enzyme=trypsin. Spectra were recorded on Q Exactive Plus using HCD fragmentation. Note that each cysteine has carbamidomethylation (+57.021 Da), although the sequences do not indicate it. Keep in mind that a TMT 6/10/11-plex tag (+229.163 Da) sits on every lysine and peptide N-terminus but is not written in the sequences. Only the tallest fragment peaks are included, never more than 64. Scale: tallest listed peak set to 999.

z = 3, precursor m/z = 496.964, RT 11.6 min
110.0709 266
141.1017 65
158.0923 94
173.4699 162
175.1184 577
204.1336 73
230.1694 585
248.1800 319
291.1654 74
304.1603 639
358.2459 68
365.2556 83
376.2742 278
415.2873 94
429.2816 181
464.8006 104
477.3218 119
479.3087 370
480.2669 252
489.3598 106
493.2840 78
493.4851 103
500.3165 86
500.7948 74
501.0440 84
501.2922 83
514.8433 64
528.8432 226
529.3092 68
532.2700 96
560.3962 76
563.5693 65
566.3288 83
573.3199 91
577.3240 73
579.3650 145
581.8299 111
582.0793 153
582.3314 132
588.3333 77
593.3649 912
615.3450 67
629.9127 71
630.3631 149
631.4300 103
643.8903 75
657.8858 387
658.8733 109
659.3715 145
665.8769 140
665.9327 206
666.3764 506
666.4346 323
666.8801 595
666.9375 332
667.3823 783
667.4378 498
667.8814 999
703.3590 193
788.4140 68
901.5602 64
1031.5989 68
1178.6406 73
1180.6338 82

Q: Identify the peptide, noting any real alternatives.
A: QKLEVEER
ID confidence: near certain, 99%

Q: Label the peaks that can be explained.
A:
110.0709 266 ?
141.1017 65 ?
158.0923 94 y1-NH3
173.4699 162 ?
175.1184 577 y1
204.1336 73 ?
230.1694 585 intact tag
248.1800 319 ?
291.1654 74 ?
304.1603 639 y2
358.2459 68 b2 2+
365.2556 83 ?
376.2742 278 ?
415.2873 94 ?
429.2816 181 ?
464.8006 104 ?
477.3218 119 ?
479.3087 370 b4 2+
480.2669 252 ?
489.3598 106 ?
493.2840 78 ?
493.4851 103 ?
500.3165 86 ?
500.7948 74 ?
501.0440 84 ?
501.2922 83 ?
514.8433 64 ?
528.8432 226 b5 2+
529.3092 68 ?
532.2700 96 y4
560.3962 76 ?
563.5693 65 ?
566.3288 83 y7 2+
573.3199 91 ?
577.3240 73 ?
579.3650 145 ?
581.8299 111 ?
582.0793 153 ?
582.3314 132 ?
588.3333 77 ?
593.3649 912 b6 2+
615.3450 67 ?
629.9127 71 ?
630.3631 149 ?
631.4300 103 ?
643.8903 75 ?
657.8858 387 b7 2+
658.8733 109 ?
659.3715 145 ?
665.8769 140 ?
665.9327 206 ?
666.3764 506 ?
666.4346 323 ?
666.8801 595 ?
666.9375 332 ?
667.3823 783 ?
667.4378 498 ?
667.8814 999 ?
703.3590 193 ?
788.4140 68 ?
901.5602 64 ?
1031.5989 68 ?
1178.6406 73 ?
1180.6338 82 ?

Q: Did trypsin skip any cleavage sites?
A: 1, namely after K2.